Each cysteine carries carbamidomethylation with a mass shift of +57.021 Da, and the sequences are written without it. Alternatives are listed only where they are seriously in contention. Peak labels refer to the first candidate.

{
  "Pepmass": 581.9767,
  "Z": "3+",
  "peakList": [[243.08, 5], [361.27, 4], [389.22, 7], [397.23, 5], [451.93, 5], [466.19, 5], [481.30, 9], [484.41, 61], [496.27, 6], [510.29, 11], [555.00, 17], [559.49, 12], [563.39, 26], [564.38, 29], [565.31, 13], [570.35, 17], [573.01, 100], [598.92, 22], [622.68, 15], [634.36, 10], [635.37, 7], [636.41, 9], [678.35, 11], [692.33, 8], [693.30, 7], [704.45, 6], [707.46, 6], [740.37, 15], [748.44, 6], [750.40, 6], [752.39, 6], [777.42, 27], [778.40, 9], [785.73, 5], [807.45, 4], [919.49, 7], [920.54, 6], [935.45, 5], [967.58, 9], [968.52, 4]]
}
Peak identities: 361.27 [y3 +PIK(+4)]; 636.41 [y6 +SGM]; 707.46 [y7 +A]; 967.58 [y9 +PY]; 484.41 [y9^2]; 678.35 [b6]; 777.42 [b7 +V]; 389.22 [b7^2]; 555.00 [b10^2 +PYA]; 692.33 [b13^2 +SGM]; 243.08 [b2-17]; 510.29 [b9-18^2]; 778.40 [b7 M+1]; 968.52 [y9 M+1]
Likeliest peptide: R(+6)PMASEVPYASGMPIK(+4)
Match probability: 75%
Other contenders: something unlisted (prob. 25%)
Measured neutral mass: 1742.908 Da

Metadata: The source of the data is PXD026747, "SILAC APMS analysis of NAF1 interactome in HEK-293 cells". Organism: Homo sapiens. Conditions of this sample: strain: Flp-In T-REx 293; material: cells; time: 3 h induction. Peptides were generated by digestion with trypsin. Instrument used: LTQ Orbitrap Elite. Fragment tolerance: 0.5 m/z.